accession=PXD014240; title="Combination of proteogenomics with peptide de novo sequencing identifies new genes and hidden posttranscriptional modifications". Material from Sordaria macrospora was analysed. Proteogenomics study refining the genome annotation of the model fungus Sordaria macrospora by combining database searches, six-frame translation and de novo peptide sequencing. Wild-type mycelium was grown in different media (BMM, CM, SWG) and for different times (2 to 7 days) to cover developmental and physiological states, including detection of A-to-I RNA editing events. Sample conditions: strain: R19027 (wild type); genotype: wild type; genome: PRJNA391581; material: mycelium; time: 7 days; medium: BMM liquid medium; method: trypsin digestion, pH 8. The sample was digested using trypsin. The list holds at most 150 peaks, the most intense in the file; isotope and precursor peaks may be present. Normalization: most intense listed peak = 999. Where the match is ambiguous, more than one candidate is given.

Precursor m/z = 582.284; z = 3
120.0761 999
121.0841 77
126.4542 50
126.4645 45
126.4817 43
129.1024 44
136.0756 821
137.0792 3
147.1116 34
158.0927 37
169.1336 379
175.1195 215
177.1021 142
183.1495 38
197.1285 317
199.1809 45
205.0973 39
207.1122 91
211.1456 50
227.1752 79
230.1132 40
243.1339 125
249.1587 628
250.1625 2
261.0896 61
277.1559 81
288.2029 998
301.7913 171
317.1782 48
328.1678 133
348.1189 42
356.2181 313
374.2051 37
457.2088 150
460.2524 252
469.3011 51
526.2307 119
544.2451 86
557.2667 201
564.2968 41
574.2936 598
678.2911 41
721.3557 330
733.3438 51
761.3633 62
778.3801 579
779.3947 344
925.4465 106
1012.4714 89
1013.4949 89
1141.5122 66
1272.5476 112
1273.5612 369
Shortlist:
#1 YLPVMESFGFNGDLR | very high
Modifications: none
Formula: C80H117N19O23S
Bonds covered: 12 of 14
Order not shown by the fragments: Y1-L2, G12-D13
Marked peaks: 136.08 is immonium Y; 137.08 is immonium Y 13C; 158.09 is y(1)-17; 169.13 is int PV-28; 175.12 is y(1); 177.10 is int FG-28; 197.13 is int PV; 205.10 is int FG; 249.16 is a(2); 250.16 is a(2) 13C; 261.09 is int ME; 277.16 is b(2); 288.20 is y(2); 328.17 is int PVM; 348.12 is int MES; 374.21 is b(3); 457.21 is int PVME; 460.25 is y(4); 557.27 is y(5)-17; 574.29 is y(5); 721.36 is y(6); 733.34 is b(6); 761.36 is y(7)-17; 778.38 is y(7); 925.45 is y(8); 1012.47 is y(9); 1141.51 is y(10); 1272.55 is y(11)